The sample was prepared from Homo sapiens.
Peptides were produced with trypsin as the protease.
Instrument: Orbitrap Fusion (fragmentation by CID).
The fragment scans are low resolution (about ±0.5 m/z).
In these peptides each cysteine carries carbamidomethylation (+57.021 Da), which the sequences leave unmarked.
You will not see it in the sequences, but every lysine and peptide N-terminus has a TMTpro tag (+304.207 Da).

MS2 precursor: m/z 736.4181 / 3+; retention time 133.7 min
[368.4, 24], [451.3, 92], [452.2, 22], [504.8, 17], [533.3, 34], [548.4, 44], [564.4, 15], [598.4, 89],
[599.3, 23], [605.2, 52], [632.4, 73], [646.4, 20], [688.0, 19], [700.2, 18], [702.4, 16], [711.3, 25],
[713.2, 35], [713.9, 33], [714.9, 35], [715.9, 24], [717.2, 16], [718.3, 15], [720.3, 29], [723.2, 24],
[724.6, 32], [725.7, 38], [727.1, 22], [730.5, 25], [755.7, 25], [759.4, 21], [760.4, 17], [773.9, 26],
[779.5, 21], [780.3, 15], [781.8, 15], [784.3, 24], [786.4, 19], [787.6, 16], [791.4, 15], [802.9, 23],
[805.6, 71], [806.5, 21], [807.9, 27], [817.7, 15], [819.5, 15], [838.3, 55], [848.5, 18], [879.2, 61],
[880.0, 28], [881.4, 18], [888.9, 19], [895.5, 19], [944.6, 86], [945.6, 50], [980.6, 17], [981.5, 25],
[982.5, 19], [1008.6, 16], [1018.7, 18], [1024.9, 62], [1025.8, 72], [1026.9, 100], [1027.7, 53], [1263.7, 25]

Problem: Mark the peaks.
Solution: 451.3 is y1; 598.4 is y2; 368.4 is y3^2; 848.5 is y4; 1008.6 is y5; 504.8 is y5^2; 1263.7 is y8; 632.4 is y8^2; 724.6 is y10^2; 781.8 is y11^2; 838.3 is y12^2; 895.5 is y13^2; 533.3 is b2; 646.4 is b3; 759.4 is b4; 944.6 is b6; 805.6 is b12^2; 879.2 is b13^2; 730.5 is parent-18^3; 452.2 is y1 iso1; 599.3 is y2 iso1; 945.6 is b6 iso1

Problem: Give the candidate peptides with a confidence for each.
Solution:
  LDLLGQPSACLHFK: 99%

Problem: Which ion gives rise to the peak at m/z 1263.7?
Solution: m/z 1263.7, ion y8, the last 8 residues (PSACLHFK), charge 1+.

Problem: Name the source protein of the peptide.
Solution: VWFA and cache domain-containing protein 1 (CACHD1, Q5VU97), residues 632 to 645.

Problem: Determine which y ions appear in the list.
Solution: y1, y2, y3, y4, y5, y8, y10, y11, y12 and y13.

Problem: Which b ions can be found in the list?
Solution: b2, b3, b4, b6, b12 and b13.